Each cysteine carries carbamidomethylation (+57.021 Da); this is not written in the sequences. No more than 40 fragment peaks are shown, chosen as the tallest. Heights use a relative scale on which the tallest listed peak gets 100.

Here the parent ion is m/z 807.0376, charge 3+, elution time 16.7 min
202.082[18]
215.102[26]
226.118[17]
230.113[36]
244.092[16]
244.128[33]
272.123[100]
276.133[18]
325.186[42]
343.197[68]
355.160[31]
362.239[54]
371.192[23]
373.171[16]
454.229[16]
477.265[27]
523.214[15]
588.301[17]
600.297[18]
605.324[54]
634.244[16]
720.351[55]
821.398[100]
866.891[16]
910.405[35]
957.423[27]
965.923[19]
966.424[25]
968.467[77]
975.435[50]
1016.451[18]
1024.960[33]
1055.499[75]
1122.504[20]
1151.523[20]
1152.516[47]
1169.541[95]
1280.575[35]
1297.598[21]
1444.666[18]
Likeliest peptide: none found

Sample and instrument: Sample species: Mus musculus. Sample details: genotype: wild type; treatment: anti-MCCA antibody pull-down. The protein sample was treated with trypsin for digestion. Spectra from Q Exactive, fragmentation method HCD.